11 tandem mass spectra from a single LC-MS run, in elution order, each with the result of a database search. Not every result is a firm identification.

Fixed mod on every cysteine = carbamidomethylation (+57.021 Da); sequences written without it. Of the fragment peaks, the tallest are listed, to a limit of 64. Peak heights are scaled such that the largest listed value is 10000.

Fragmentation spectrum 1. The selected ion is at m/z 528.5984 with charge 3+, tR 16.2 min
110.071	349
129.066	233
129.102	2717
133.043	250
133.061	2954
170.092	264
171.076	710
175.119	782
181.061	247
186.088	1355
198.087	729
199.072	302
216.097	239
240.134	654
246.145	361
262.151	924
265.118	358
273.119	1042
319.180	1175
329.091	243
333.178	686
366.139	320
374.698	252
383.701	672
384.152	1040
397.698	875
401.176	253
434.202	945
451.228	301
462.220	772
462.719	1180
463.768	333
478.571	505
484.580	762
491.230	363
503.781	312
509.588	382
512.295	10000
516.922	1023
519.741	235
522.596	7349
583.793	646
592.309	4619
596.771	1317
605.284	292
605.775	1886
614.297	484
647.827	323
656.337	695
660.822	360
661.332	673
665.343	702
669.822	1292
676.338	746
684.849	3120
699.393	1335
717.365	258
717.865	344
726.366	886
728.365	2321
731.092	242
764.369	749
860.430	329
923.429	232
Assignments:
ion	m/z
y1	175.119
y5	699.393
y7 2+	463.768
y8 2+	512.295
y9 2+	592.309
y10 2+	656.337
y11 2+	684.849
y12 2+	728.365
b2	216.097
b3	273.119
b4	401.176
y8-NH3 2+	503.781
y9-NH3 2+	583.793
y10-NH3 2+	647.827
y11-NH3 2+	676.338
b2-H2O	198.087
b2-NH3	199.072
b4-NH3	384.152
b8-H2O 2+	434.202
parent-H2O 3+	522.596
internal GQ	186.088
imm. C(cam)	133.043
Likeliest peptide: QSGQCPARPGK[GG]QR
Estimated confidence: almost certain, 98%
Modified residues: a diglycine remnant of ubiquitin on K11
Bonds covered: 8 of 12
Organism: Mus musculus
Stretches of unproven order: A7-R8, P9-Q12

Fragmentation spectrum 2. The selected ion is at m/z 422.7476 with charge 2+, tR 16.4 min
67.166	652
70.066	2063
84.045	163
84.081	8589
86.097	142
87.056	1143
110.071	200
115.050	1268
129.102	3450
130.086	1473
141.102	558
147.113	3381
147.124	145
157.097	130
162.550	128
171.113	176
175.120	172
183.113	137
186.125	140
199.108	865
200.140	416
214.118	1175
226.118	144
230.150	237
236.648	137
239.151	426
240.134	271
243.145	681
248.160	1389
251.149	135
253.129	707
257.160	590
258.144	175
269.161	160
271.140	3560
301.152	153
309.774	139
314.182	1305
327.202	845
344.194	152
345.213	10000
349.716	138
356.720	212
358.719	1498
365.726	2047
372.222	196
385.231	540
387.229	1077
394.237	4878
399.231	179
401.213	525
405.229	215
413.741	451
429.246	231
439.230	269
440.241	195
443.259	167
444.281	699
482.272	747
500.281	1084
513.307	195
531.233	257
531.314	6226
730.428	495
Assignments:
ion	m/z
y1	147.113
y2	248.160
y3	345.213
y4	444.281
y5	531.314
y6 2+	387.229
b2	314.182
b3	401.213
b4	500.281
y1-H2O	129.102
y1-NH3	130.086
y2-H2O	230.150
y3-H2O	327.202
y5-H2O	513.307
b4-H2O	482.272
parent-H2O 2+	413.741
internal PT-CO	171.113
internal PT	199.108
internal K[GG]SV	429.246
imm. P	70.066
imm. K-NH3	84.081
Likeliest peptide: AK[GG]SVPTK
Estimated confidence: highly likely, 95%
Modified residues: a diglycine remnant of ubiquitin on K2
Bonds covered: 6 of 6
Stretches of unproven order: none

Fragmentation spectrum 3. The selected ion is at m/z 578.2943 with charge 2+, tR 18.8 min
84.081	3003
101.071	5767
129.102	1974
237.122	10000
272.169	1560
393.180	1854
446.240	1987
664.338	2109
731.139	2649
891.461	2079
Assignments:
ion	m/z
y4	664.338
y6	891.461
y6 2+	446.240
b3	393.180
y1-H2O	129.102
a2	237.122
imm. K-NH3	84.081
imm. Q	101.071
Likeliest peptide: TYQVK[GG]QM[Oxidation]K
Estimated confidence: about even, 50%

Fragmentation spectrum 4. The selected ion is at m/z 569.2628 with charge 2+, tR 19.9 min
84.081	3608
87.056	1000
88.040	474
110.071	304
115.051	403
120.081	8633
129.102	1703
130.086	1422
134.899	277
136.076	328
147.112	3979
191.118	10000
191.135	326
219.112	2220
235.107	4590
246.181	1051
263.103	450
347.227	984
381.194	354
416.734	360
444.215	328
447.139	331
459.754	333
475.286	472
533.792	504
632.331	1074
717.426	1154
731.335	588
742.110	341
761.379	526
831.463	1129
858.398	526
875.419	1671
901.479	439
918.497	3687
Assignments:
ion	m/z
y1	147.112
y4	632.331
y5	761.379
y5 2+	381.194
y6	875.419
b2	263.103
y1-H2O	129.102
y1-NH3	130.086
y6-NH3	858.398
a1	88.040
a2	235.107
imm. K-NH3	84.081
imm. N	87.056
imm. F	120.081
Likeliest peptide: DFNEDQK[GG]K
Estimated confidence: more likely than not, 75%

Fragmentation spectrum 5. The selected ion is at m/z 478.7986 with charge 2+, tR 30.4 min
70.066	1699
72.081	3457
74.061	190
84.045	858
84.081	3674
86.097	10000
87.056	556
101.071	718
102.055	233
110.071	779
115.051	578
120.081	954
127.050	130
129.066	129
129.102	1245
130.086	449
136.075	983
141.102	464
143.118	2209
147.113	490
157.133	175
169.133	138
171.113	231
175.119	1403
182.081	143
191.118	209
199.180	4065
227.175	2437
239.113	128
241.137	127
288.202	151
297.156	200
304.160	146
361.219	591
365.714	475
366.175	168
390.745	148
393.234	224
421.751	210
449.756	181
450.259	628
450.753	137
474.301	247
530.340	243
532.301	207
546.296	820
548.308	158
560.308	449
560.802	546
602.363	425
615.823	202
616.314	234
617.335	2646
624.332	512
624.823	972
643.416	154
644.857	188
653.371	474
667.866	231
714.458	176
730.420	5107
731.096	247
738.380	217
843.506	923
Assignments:
ion	m/z
y1	175.119
y2	304.160
y3	546.296
y4	617.335
y5	730.420
y5 2+	365.714
y6	843.506
b2	227.175
a2	199.180
imm. E-H2O	84.045
imm. L/I	86.097
imm. E	102.055
Likeliest peptide: ILLAK[GG]ER
Estimated confidence: highly likely, 95%
Modified residues: a diglycine remnant of ubiquitin on K5
Bonds covered: 6 of 6
Organism: Mus musculus
Stretches of unproven order: none

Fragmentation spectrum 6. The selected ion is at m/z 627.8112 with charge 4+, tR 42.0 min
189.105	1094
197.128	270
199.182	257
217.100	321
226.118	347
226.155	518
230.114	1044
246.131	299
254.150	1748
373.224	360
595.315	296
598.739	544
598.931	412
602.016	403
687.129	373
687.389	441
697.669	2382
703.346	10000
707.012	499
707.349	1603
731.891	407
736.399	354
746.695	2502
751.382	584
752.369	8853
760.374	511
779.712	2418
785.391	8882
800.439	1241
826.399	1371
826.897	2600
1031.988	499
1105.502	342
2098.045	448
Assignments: none made
Likeliest peptide: not identified

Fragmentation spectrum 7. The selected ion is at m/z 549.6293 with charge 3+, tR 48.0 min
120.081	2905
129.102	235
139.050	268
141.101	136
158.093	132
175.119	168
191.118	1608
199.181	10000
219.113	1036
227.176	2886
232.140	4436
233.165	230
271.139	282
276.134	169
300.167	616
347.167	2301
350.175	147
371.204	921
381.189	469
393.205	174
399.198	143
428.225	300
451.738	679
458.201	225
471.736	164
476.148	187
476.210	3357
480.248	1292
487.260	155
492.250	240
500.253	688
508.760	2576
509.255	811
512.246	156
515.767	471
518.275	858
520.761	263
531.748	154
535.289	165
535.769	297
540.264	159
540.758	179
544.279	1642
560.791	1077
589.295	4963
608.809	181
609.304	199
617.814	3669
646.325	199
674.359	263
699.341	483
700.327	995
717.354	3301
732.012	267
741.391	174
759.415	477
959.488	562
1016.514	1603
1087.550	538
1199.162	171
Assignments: none made
Likeliest peptide: no confident match

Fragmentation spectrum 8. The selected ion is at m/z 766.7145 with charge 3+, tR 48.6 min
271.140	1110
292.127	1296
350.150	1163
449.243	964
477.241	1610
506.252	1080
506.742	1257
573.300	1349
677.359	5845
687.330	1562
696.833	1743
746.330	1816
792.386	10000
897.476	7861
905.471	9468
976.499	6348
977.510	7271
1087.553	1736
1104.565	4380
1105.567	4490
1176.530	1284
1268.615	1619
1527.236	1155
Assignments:
ion	m/z
y5	573.300
y8	897.476
y8 2+	449.243
b6	746.330
Likeliest peptide: HSYMQVINEGK[GG]PLNPDSVR
Estimated confidence: about even, 60%

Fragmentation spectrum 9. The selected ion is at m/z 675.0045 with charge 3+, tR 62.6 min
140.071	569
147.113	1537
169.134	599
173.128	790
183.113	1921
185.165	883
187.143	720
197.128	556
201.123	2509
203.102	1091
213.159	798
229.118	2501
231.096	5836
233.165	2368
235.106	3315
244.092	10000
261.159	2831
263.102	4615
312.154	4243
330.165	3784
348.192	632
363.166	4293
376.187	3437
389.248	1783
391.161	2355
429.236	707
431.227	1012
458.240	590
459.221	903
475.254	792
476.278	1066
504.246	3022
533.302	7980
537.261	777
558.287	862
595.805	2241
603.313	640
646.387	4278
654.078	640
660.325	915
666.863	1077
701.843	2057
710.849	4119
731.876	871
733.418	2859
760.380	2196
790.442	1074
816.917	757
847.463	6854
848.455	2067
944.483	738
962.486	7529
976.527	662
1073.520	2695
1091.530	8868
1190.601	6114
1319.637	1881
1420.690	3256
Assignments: none made
Likeliest peptide: no confident match

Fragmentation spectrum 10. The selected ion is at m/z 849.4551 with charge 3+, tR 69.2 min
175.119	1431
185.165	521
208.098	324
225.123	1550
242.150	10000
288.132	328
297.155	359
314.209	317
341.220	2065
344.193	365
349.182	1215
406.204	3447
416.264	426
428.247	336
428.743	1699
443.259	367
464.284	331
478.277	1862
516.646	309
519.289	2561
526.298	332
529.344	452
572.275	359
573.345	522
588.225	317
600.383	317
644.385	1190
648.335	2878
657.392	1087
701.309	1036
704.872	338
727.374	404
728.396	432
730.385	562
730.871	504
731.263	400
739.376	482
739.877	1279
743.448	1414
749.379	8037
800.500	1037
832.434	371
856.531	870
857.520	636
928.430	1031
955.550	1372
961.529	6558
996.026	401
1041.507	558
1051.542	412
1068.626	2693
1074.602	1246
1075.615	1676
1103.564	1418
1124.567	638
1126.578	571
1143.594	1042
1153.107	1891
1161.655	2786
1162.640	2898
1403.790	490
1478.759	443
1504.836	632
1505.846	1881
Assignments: none made
Likeliest peptide: no confident match

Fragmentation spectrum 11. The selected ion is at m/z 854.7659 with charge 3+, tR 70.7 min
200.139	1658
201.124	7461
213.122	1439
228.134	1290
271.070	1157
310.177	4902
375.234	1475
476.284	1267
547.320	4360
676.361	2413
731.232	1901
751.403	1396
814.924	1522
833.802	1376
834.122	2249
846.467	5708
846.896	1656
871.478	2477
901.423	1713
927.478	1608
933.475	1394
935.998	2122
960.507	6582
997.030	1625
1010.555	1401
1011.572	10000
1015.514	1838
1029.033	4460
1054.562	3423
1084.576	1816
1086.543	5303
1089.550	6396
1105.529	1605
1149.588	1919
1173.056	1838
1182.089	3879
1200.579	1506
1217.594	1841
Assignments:
ion	m/z
y3	375.234
y4	476.284
y5	547.320
y6	676.361
y8	846.467
y9	960.507
y10	1089.550
y11	1217.594
b2	228.134
b7	901.423
y11-NH3	1200.579
a2	200.139
Likeliest peptide: NLCK[GG]EAALFALQENGLEATTVR
Estimated confidence: highly likely, 90%
Modified residues: a diglycine remnant of ubiquitin on K4
Bonds covered: 10 of 21
Organism: Mus musculus
Stretches of unproven order: N1-L2, C3-A7, L8-L11, G15-L16, T20-R22

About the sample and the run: The sample originates from Mus musculus. The study profiles protein ubiquitination in mouse macrophages polarized by different stimuli. Macrophages treated with PBS (control), LPS (pro-inflammatory) or IL-4 (alternative stimulation) were subjected to ubiquitin-remnant (K-ε-GG) peptide enrichment and label-free LC-MS/MS, one run per condition. Digestion protease: trypsin. Acquisition details: instrument Q Exactive, fragmentation HCD.